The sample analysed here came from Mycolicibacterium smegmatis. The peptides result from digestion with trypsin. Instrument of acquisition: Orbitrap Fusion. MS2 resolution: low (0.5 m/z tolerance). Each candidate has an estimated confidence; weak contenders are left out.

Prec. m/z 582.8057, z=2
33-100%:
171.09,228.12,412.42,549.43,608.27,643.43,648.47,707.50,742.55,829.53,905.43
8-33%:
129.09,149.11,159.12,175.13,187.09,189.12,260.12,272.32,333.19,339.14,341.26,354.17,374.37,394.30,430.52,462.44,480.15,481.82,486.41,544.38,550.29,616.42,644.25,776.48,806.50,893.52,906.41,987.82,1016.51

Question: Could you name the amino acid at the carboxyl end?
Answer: That is arginine (R).

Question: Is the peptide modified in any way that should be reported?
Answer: Yes, it bears oxidation on M8.

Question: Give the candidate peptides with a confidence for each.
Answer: LGTSVVQM[Oxidation]SAR
P(correct): 99%

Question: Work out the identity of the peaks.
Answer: y1 +R 175.13 | y3 +SA 333.19 | y4 +M[Oxidation] 480.15 | y5 +Q 608.27 | y6 +V 707.50 | y6++ 354.17 | y7 +V 806.50 | y8 +S 893.52 | b2 +LG 171.09 | b3 +T 272.32 | y2-H2O 228.12 | b4-H2O 341.26

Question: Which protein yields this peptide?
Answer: FMN-dependent monooxygenase (MSMEG_5920, A0R4Q8), residues 59 to 69 (shared; other genes: 2).